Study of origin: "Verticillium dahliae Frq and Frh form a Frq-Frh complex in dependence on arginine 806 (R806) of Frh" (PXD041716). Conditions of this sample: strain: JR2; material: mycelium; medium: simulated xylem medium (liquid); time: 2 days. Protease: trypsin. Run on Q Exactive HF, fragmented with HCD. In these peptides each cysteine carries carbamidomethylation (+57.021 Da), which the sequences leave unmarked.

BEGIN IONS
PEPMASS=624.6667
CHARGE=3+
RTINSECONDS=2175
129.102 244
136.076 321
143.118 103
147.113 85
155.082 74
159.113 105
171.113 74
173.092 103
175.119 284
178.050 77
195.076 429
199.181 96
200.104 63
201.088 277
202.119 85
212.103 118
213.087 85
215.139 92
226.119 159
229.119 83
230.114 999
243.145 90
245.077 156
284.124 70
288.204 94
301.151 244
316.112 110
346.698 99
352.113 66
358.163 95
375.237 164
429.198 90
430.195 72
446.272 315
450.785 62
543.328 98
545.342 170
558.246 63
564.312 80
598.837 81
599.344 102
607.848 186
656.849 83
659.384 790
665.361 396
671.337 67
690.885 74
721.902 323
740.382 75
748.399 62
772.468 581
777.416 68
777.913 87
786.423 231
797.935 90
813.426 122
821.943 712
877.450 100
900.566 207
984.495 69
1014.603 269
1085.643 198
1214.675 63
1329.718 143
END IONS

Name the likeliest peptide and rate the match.
TQAEIDEANKINVASLR
Match confidence: high, 99%

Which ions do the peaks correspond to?
143.118  int(VA-CO)
171.113  int(VA)
173.092  int(AE-CO)
175.119  y1
200.104  int(QA)
201.088  int(AE)
202.119  a2
212.103  b2-H2O
213.087  b2-NH3
229.119  int(ID)
230.114  b2
243.145  int(NK)
245.077  int(DE)
284.124  b3-NH3
288.204  y2
301.151  b3
316.112  int(DEA)
358.163  int(EID)
375.237  y3
429.198  int(AEID)
430.195  b4
446.272  y4
450.785  y8^2+
543.328  y10^2+
545.342  y5
598.837  y11-H2O^2+
599.344  y11-H2O^2+ iso1
607.848  y11^2+
656.849  y12-NH3^2+
659.384  y6
665.361  y12^2+
721.902  y13^2+
740.382  b14-H2O^2+
772.468  y7
777.416  y14-H2O^2+
777.913  y14-NH3^2+
786.423  y14^2+
813.426  y15-NH3^2+
821.943  y15^2+
900.566  y8
1014.603  y9
1085.643  y10
1329.718  y12

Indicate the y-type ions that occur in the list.
y1, y2, y3, y4, y5, y6, y7, y8, y9, y10, y11, y12, y13, y14 and y15.

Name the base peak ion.
The identity of the m/z 230.114 peak is b2: the first 2 residues (TQ), charge 1+.

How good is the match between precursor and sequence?
The m/z calculates to 624.6656, so the error is +1.8 ppm.